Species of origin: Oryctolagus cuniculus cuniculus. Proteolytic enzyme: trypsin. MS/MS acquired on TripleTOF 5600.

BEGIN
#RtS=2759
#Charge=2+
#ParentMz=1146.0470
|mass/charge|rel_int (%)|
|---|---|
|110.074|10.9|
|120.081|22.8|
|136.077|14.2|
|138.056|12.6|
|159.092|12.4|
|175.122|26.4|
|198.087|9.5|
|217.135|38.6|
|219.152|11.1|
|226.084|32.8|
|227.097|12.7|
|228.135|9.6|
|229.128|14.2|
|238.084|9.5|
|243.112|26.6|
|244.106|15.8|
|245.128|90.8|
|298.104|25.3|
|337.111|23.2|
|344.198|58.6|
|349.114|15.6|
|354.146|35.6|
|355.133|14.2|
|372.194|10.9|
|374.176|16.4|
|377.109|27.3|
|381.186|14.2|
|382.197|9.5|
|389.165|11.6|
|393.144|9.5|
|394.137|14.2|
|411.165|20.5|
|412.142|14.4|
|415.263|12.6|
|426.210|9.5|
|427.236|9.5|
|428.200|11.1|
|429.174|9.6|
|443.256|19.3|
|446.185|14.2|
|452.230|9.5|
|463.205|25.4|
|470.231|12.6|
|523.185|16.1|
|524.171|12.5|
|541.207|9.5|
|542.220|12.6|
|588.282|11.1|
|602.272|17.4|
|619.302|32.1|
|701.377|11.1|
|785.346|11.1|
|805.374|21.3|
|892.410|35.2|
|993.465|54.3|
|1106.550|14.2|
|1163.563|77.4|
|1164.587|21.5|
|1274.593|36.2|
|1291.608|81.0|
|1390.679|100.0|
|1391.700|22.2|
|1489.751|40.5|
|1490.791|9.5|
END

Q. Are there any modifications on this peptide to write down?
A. Yes, it is modified: carbamidomethylation on C19.

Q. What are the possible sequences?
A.
1. ENQGEPFVVQGITSWGVGC(cam)AR - confident, 99%

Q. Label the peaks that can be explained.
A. [(175.122, "y1"), (463.205, "y4"), (619.302, "y6"), (805.374, "y7"), (892.410, "y8"), (993.465, "y9"), (1106.550, "y10"), (1163.563, "y11"), (1291.608, "y12"), (1390.679, "y13"), (1489.751, "y14"), (429.174, "b4"), (229.128, "y2-NH3"), (389.165, "y3-NH3"), (446.185, "y4-NH3"), (602.272, "y6-NH3"), (1274.593, "y12-NH3"), (226.084, "b2-H2O"), (354.146, "b3-H2O"), (411.165, "b4-H2O"), (412.142, "b4-NH3"), (217.135, "PF-CO internal"), (228.135, "VQ internal"), (244.106, "WG internal"), (245.128, "PF internal"), (344.198, "PFV internal"), (120.081, "imm F"), (159.092, "imm W")]